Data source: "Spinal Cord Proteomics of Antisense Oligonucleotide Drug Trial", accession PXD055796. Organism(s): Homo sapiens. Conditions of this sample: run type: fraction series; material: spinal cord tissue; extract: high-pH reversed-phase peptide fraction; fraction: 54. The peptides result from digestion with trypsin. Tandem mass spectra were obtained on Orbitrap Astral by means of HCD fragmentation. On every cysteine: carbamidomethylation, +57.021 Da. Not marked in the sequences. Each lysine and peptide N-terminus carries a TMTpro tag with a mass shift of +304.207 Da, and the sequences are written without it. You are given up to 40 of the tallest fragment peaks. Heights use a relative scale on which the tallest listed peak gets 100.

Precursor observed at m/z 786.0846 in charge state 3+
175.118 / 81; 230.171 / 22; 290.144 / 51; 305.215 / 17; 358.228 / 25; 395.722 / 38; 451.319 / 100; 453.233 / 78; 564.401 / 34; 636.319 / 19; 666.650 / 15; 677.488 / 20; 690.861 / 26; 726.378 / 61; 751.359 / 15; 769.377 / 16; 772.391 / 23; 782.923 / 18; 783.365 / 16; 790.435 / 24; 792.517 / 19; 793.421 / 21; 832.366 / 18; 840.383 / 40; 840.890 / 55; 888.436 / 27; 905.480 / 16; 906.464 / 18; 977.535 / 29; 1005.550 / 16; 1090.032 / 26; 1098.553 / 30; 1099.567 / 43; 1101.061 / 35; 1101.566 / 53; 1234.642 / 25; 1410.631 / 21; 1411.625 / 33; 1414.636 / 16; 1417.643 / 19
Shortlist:
  DRVN(+0.98)DVCTNGQDLIK	85%
PTMs: deamidation on N4 | Explained intensity: 36% | Cleavages seen: 6 of 14 | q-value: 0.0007 | Protein: Spectrin alpha chain, non-erythrocytic 1 (SPTAN1, Q13813) | Position in protein: 1924-1938 | Taxon: Homo sapiens | Neutral mass: 2355.232 Da
Marked peaks: 305.215 = intact tag; 395.722 = b4^2; 451.319 = y1; 453.233 = b5^2; 564.401 = y2; 677.488 = y3; 790.435 = b4; 792.517 = y4; 840.383 = b12^2; 840.890 = b12^2+i; 888.436 = b5-NH3